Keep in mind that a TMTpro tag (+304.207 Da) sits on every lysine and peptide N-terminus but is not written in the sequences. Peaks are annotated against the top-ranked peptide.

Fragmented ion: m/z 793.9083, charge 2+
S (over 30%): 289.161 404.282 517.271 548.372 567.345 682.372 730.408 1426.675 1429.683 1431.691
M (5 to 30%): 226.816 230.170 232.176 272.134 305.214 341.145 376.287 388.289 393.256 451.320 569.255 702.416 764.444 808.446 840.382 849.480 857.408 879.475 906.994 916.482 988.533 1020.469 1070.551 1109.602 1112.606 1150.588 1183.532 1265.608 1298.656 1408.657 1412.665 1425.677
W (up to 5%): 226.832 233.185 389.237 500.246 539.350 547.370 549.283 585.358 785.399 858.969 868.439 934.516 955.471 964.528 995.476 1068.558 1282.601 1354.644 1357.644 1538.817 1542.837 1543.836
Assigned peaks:
ion	m/z
y2	289.161
y4	517.271
y7	857.408
y8	1020.469
y9	1183.532
b1	404.282
b2	567.345
b3	730.408
b6	1070.551
b8	1298.656
y2-NH3	272.134
y4-NH3	500.246
y7-NH3	840.382
a1	376.287
a2	539.350
a3	702.416
parent-NH3 2+	785.399
int PQD	341.145
int PQDLD	569.255
whole tag	305.214
Best match: VYYPQDLDNR
Confidence in the match: 0.99
Mods: only the fixed ones
Molecular formula: C65[13C]7H108N16[15N]2O22
Error: -2.6 ppm
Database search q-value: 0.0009
Protein: tRNA pseudouridine synthase A (truA, Q6MQH6)
Residues: 249-258
Precursor neutral mass: 1585.802 Da
Order not fixed by the main ion series: P4-D6, L7-D8, N9-R10

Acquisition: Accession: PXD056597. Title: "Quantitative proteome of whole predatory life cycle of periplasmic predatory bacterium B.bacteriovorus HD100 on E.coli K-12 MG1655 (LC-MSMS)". Sample origin: Bdellovibrio bacteriovorus HD100. Enzyme: trypsin. The mass spectrometer used for acquisition was Orbitrap Fusion Lumos.